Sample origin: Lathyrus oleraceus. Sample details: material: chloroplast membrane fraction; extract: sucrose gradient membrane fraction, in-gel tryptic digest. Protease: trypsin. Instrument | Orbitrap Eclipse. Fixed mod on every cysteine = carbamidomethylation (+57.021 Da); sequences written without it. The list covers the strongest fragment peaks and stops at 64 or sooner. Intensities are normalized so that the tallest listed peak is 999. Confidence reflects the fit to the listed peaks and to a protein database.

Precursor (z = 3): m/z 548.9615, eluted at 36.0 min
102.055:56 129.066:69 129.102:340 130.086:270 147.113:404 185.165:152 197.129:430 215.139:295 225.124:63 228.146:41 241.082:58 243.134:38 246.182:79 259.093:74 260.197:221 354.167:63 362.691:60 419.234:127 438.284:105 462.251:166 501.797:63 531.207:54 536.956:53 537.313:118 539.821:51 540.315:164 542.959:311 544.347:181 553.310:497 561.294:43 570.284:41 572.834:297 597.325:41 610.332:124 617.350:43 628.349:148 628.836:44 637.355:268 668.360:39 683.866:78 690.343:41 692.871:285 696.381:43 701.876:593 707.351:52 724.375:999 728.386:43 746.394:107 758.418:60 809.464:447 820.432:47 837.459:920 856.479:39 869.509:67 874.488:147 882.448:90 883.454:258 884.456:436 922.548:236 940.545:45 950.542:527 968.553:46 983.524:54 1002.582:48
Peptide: EIEEAAKKEEELVK - 0.99
Chemical formula: C71H121N17O27
Calculated mass: 1643.8618 Da
Mass error: +0.5 ppm
Matched intensity: 37%
Backbone bonds with an ion: 11 of 13
Protein's organism: Pisum sativum
Measured neutral mass: 1643.863 Da
Interpreted peaks: y12++ 701.876, y1 147.113, y1-H2O 129.102, precursor-H2O+++ 542.959, y10++ 572.834, a2 215.139, y12-H2O++ 692.871, y1-NH3 130.086, y11++ 637.355, y11-H2O++ 628.349, y7 874.488, y9++ 537.313, y6 746.394, y2 246.182, b2-H2O 225.124, y8++ 501.797, b3-H2O 354.167, y13++ 758.418, a1 102.055, y8 1002.582, y11-NH3++ 628.836, y5 617.350, y6-H2O 728.386, b10-H2O++ 570.284, y7-H2O 856.479, b2 243.134
Likely also present: RAPIDGNLLK [z=2] - b2 228.146, y2 260.197, b4 438.284, y5 544.347, b5 553.310, b6 610.332, b7 724.375, b8 837.459, y8 869.509, y9 940.545, b9 950.542